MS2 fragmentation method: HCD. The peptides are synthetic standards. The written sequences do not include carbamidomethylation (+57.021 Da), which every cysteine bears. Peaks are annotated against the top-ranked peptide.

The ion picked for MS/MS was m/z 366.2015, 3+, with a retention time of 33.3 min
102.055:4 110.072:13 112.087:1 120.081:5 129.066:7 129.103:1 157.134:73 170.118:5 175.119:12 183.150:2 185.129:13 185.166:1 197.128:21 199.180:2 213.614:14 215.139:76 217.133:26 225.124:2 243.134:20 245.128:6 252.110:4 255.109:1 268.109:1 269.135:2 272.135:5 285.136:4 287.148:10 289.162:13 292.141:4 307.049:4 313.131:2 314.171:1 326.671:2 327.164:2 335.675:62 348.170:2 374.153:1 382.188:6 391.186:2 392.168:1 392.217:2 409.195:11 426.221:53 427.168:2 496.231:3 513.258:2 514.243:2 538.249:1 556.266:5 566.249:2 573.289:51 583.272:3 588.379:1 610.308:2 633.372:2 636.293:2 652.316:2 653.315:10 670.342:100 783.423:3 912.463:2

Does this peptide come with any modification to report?
No, none to report.

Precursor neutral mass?
1095.583 Da = 3 × (m/z − 1.00728).

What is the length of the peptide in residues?
It has 9 residues.

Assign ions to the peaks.
y1 175.119, y2 289.162, y3 426.221, y3^2+ 213.614, y4 573.289, y4^2+ 287.148, y5 670.342, y5^2+ 335.675, y6 783.423, y6^2+ 392.217, y7 912.463, b2 185.129, b3 314.171, y2-NH3 272.135, y3-NH3 409.195, y4-NH3 556.266, y5-NH3 653.315, y5-NH3^2+ 327.164, a2 157.134, int(LE-CO) 215.139, int(PF-CO) 217.133, int(LE-H2O) 225.124, int(LE) 243.134, int(PF) 245.128, int(HN) 252.110, int(FH) 285.136, int(PFH) 382.188, int(PFHN) 496.231, imm(E) 102.055, imm(H) 110.072, imm(R-NH3) 112.087, imm(F) 120.081

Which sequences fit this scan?
ALEIPFHNR
ID confidence: 0.99
Other candidates: -

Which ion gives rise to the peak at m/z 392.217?
The peak at m/z 392.217 is assigned to y6^2+, which represents the last 6 residues (IPFHNR), charge 2+.

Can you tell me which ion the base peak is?
The peak at m/z 670.342 is y5: the last 5 residues (PFHNR), charge 1+.

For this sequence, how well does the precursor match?
From the calculated m/z, 366.2015, an error of +0.1 ppm follows.

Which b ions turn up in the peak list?
b2 and b3.